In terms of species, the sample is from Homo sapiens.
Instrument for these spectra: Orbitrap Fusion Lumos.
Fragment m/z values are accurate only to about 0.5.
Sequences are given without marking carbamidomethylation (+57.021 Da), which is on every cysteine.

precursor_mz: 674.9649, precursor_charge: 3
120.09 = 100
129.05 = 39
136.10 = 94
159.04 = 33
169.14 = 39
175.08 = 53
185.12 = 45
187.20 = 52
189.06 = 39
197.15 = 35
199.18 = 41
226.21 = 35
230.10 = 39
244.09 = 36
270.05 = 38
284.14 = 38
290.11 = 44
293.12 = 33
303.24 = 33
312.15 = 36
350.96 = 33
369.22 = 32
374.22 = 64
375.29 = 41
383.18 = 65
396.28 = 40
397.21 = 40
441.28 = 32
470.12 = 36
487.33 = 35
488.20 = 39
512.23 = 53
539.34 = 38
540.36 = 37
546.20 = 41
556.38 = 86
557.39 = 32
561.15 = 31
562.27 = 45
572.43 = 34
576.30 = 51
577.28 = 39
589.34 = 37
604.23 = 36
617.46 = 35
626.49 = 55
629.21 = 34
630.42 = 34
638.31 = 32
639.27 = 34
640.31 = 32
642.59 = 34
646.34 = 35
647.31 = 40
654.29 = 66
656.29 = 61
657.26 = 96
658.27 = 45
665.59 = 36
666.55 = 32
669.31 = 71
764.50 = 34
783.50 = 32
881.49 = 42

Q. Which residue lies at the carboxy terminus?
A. R, that is, arginine.

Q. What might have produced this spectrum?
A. TSIDAYDNFDNIS[Phospho]LAQR
Est. probability: 0.99
Other possibilities: none found

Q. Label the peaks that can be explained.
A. 120.09 immonium F, 136.10 immonium Y, 175.08 y1, 189.06 b2, 303.24 y2, 374.22 y3, 487.33 y4, 488.20 b5, 572.43 y9²⁺, 629.21 y10²⁺ or b11²⁺, 642.59 prec-H3PO4³⁺, 654.29 y5, 783.50 y7-H3PO4, 881.49 y7

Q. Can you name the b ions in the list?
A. b2 and b5.